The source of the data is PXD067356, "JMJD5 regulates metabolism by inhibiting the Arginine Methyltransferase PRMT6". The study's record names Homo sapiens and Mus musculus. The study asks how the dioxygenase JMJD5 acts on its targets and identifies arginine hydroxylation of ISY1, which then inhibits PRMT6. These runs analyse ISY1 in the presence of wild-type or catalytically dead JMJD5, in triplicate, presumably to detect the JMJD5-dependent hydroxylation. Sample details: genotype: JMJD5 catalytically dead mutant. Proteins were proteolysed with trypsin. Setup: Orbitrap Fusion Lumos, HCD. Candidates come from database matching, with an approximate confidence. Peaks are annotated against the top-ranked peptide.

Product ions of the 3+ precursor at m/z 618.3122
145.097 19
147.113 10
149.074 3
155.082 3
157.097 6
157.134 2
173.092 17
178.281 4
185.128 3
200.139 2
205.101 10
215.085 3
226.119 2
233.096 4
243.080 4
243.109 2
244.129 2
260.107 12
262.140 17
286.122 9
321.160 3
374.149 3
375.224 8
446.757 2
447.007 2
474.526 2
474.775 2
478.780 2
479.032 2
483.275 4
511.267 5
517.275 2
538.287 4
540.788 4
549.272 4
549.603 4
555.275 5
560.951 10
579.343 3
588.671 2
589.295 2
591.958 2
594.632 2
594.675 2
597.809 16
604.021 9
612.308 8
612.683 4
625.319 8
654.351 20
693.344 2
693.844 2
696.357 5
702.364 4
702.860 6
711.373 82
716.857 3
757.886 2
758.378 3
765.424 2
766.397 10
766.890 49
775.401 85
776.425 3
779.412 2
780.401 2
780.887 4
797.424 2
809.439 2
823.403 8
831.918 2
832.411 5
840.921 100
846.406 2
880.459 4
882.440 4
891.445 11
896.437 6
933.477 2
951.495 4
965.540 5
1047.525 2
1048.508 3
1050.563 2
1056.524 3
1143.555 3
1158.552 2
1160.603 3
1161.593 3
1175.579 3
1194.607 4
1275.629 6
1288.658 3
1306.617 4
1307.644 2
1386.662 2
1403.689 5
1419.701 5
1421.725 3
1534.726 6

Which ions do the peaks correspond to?
147.113 is y1, 262.140 is y2, 375.224 is y3, 538.287 is y4, 625.319 is y5, 696.357 is y6, 809.439 is y7, 965.540 is y8, 483.275 is y8^2, 540.788 is y9^2, 1194.607 is y10, 597.809 is y10^2, 654.351 is y11^2, 711.373 is y12^2, 775.401 is y13^2, 840.921 is y14^2, 560.951 is y14^3, 891.445 is y15^2, 594.632 is y15^3, 173.092 is b2, 244.129 is y2-H2O, 589.295 is y10-NH3^2, 702.364 is y12-H2O^2, 702.860 is y12-NH3^2, 766.397 is y13-H2O^2, 766.890 is y13-NH3^2, 831.918 is y14-H2O^2, 832.411 is y14-NH3^2, 882.440 is y15-H2O^2, 155.082 is b2-H2O, 286.122 is b3-H2O, 145.097 is a2, 612.308 is parent-H2O^3, 157.134 is internal-LA-CO, 185.128 is internal-LA, 205.101 is internal-TM-CO, 215.085 is internal-TM-H2O, 233.096 is internal-TM, 243.109 is internal-QN, 260.107 is internal-MQ, 374.149 is internal-MQN

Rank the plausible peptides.
* ATMQNLNDRLASYLDK - 99%